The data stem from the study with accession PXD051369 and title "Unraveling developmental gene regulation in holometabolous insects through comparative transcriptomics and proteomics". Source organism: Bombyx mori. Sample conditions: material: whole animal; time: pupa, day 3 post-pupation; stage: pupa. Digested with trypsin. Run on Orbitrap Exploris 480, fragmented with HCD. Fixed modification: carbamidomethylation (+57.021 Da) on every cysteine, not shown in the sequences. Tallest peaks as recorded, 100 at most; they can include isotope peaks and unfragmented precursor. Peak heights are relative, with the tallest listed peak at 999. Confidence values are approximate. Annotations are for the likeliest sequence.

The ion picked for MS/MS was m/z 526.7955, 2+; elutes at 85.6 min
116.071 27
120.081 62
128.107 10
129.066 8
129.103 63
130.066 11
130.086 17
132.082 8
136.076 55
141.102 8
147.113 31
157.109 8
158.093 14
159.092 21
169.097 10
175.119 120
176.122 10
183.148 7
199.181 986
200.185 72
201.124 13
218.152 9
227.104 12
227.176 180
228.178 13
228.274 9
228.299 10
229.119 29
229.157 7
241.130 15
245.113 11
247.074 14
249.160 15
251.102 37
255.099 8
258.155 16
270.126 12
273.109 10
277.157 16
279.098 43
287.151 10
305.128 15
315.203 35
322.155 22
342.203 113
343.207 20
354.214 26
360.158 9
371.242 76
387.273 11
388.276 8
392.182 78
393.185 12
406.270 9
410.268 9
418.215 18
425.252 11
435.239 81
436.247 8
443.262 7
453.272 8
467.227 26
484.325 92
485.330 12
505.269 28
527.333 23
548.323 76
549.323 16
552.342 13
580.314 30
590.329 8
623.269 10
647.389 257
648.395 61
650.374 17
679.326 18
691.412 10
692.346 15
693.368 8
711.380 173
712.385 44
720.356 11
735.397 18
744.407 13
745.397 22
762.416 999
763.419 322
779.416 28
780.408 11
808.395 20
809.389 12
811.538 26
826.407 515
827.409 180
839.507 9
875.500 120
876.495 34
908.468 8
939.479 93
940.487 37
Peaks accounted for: y1 +R = 175.119 | y2 +M(ox) = 322.155 | y3 +L = 435.239 | y4 +L = 548.323 | y6 +DY = 826.407 | b2 +LI = 227.176 | b3 +D = 342.203 | b4 +Y = 505.269 | y1-H2O = 157.109 | y1-NH3 = 158.093 | y2-CH4SO = 258.155 | y2-NH3 = 305.128 | y3-CH4SO = 371.242 | y3-NH3 = 418.215 | y4-CH4SO = 484.325 | y5-CH4SO = 647.389 | y6-CH4SO = 762.416 | y7-CH4SO = 875.500 | a2 = 199.181 | int. ID-CO = 201.124 | int. ID = 229.119 | int. YL-CO = 249.160 | int. DY-CO = 251.102 | int. YL = 277.157 | int. DY = 279.098 | int. IDY = 392.182 | immonium Y = 136.076 | y1 13C = 176.122 | a2 13C = 200.185 | b2 13C = 228.178 | b3 13C = 343.207 | int. IDY 13C = 393.185 | y4-CH4SO 13C = 485.330 | y4 13C = 549.323 | y5-CH4SO 13C = 648.395 | y6-CH4SO 13C = 763.419 | y6 13C = 827.409
Possible peptides: {"LIDYLLM(ox)R": "almost certain, 99%"}
Molecular formula: C48H81N11O13S
Monoisotopic mass: 1051.5736 Da
Share of listed intensity explained: 79%
Bond coverage: 6 of 7
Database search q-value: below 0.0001
Residues whose order the peaks leave open: none